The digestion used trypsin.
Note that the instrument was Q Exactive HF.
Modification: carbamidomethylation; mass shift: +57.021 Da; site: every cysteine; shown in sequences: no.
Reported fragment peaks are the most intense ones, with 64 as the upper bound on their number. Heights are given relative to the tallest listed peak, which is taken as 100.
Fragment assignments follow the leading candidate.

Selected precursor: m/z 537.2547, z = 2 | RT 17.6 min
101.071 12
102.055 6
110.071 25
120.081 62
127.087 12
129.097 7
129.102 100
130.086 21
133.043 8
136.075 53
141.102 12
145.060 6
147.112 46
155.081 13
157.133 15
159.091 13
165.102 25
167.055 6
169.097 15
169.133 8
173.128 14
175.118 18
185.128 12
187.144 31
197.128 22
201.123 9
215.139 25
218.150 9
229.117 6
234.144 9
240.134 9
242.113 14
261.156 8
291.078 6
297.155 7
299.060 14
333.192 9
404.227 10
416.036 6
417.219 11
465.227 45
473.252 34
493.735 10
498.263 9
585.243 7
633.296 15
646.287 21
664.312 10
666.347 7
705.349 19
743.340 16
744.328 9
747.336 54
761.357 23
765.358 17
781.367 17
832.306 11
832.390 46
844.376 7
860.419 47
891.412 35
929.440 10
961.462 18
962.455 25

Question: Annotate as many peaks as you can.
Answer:
| m/z | ion |
|---|---|
| 147.11 | y1 +K |
| 333.19 | y2 +W |
| 404.23 | y3 +A |
| 633.30 | y5 +ND |
| 761.36 | y6 +Q |
| 832.39 | y7 +A |
| 929.44 | y8 +P |
| 465.23 | y8(2+) |
| 493.74 | y9(2+) +G |
| 145.06 | b2 +SG |
| 242.11 | b3 +P |
| 129.10 | y1-18 |
| 130.09 | y1-17 |
| 743.34 | y6-18 |
| 744.33 | y6-17 |
| 297.16 | int PAQ |
| 101.07 | immonium Q |
| 159.09 | immonium W |

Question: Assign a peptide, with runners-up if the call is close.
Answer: SGPAQNDAWK (prob. 0.99)

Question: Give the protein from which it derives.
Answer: L-fucose kinase-like (LOC116306898, A0A6P8J0C0, Actinia tenebrosa), residues 274 to 283.

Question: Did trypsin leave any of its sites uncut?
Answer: Zero missed sites.

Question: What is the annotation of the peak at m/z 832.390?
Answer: The ion y7 gives the peak at m/z 832.390; it corresponds to the last 7 residues (AQNDAWK), charge 1+.